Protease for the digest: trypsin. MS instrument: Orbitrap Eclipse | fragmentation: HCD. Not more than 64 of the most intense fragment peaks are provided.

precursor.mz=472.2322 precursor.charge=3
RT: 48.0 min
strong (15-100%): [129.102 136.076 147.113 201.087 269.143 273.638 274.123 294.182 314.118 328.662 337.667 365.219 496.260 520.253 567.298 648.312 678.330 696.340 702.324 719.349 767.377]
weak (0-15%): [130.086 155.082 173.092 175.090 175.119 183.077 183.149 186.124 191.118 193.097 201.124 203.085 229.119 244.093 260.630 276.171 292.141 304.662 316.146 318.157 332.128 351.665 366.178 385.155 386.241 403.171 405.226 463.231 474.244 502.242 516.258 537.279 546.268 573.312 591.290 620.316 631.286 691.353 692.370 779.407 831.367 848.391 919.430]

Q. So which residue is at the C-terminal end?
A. K, that is, lysine.

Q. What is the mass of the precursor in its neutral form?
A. Mass (neutral) 1413.675 Da, computed as (m/z − 1.00728) × 3.

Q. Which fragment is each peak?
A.
y1 147.113
y2 294.182
y3 365.219
y4 496.260
y5 567.298
y6 696.340
y7 767.377
b2 155.082
b3 292.141
b4 405.226
b5 520.253
b5^2 260.630
b6 648.312
b7 719.349
b8 848.391
b9 919.430
y1-H2O 129.102
y1-NH3 130.086
y2-H2O 276.171
y6-H2O 678.330
b5-H2O 502.242
b6-NH3 631.286
b6-NH3^2 316.146
b7-NH3 702.324
b7-NH3^2 351.665
b8-NH3 831.367
a6 620.316
a7 691.353
int AE-CO 173.092
int AM-CO 175.090
int AE-H2O 183.077
int AE 201.087
int LD-CO 201.124
int AM 203.085
int LD 229.119
int DQ 244.093
int AMA 274.123
int EAM-H2O 314.118
int EAM 332.128
int HLD 366.178
int PHLD 463.231
int PHLDQ 591.290

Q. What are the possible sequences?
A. GPHLDQAEAMAFK
Confidence in the match: high

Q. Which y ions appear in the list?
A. y1, y2, y3, y4, y5, y6 and y7.

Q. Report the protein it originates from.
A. Epidermal growth factor receptor kinase substrate 8 (H671_8g19417, A0A061I028), residues 503 to 515 (shared; other genes: 1).

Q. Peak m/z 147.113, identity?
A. The peak at m/z 147.113 comes from y1, that is, the last residue (K), charge 1+.